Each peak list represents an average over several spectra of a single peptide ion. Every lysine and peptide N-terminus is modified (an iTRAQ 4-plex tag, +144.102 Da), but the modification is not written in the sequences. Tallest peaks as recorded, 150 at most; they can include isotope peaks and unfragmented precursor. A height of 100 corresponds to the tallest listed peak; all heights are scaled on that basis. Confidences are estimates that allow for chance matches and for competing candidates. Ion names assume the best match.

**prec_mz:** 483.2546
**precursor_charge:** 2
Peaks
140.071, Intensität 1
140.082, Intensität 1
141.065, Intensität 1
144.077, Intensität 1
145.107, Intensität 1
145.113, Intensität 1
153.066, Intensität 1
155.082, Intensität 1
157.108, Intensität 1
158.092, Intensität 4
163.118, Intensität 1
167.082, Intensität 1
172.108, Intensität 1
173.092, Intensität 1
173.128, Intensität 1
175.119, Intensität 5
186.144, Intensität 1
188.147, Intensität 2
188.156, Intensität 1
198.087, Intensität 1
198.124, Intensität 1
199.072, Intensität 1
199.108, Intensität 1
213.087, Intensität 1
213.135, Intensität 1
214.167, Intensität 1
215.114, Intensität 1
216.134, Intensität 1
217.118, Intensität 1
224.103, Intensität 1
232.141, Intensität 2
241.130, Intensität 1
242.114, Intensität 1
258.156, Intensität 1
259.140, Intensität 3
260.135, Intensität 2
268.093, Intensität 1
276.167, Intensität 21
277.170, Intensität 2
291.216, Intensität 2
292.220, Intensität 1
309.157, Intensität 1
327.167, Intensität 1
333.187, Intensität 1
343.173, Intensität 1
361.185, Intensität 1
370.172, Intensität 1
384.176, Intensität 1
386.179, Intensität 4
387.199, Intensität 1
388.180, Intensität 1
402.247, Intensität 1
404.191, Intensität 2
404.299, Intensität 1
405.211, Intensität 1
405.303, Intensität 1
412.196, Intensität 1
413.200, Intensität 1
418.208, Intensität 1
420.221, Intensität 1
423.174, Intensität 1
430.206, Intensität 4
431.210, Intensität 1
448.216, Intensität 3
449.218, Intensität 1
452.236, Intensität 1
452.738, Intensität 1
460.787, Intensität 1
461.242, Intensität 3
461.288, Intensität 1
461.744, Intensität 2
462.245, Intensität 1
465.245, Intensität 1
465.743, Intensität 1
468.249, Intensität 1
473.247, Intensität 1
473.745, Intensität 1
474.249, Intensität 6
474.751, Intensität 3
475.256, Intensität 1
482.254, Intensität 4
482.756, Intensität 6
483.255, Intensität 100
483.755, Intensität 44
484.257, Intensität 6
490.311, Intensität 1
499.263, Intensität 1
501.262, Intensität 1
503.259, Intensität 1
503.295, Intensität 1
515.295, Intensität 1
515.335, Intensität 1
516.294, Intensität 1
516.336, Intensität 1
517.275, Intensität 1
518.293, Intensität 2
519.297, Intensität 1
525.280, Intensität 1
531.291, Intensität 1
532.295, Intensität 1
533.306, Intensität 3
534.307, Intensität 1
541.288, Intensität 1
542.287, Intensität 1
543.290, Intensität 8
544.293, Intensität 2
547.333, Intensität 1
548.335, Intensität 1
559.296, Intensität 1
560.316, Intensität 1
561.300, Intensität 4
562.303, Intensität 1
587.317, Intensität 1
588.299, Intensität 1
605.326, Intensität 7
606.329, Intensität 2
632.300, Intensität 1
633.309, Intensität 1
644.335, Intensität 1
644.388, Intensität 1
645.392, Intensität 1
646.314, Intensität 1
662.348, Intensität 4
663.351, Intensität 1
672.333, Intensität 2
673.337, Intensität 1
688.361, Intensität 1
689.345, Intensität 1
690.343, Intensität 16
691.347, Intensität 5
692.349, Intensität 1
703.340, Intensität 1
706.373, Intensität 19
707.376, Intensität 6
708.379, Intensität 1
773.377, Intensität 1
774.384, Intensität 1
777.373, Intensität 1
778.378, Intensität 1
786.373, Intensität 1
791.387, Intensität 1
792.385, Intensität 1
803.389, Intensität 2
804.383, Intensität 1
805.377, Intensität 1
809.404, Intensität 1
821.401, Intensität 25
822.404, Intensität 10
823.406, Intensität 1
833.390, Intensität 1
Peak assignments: intact tag at 145.11 | y1-H2O at 157.11 | y1-NH3 at 158.09 | y1 at 175.12 | a1 at 232.14 | y2-H2O at 258.16 | y2-NH3 at 259.14 | b1 at 260.14 | y2 at 276.17 | y2 isotope at 277.17 | a2 at 333.19 | b2-H2O at 343.17 | b2 at 361.19 | y3-H2O at 387.20 | y3-NH3 at 388.18 | y3 at 405.21 | a3 at 420.22 | b3-H2O at 430.21 | internal-TSLE at 431.21 | b3 at 448.22 | b3 isotope at 449.22 | p-H2O 2+ at 474.25 | p-H2O 2+ isotope at 474.75 | p-H2O 2+ 2nd isotope at 475.26 | p 2+ at 483.26 | p 2+ isotope at 483.76 | p 2+ 2nd isotope at 484.26 | y4-NH3 at 501.26 | y4 at 518.29 | y4 isotope at 519.30 | a4 at 533.31 | a4 isotope at 534.31 | b4-H2O at 543.29 | b4-H2O isotope at 544.29 | b4 at 561.30 | b4 isotope at 562.30 | y5-H2O at 587.32 | y5-NH3 at 588.30 | y5 at 605.33 | y5 isotope at 606.33 | a5 at 662.35 | a5 isotope at 663.35 | b5-H2O at 672.33 | b5-H2O isotope at 673.34 | y6-H2O at 688.36 | y6-NH3 at 689.35 | b5 at 690.34 | b5 isotope at 691.35 | b5 2nd isotope at 692.35 | y6 at 706.37 | y6 isotope at 707.38 | y6 2nd isotope at 708.38 | b6-H2O at 773.38 | b6-H2O isotope at 774.38 | b6 at 791.39 | b6 isotope at 792.39
ID: DTSLETR [99%]
Modifications: only the fixed ones
Calculated monoisotopic mass: 964.4947 Da

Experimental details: The biological source of the sample is Plasmodium falciparum. The data were collected using HCD fragmentation.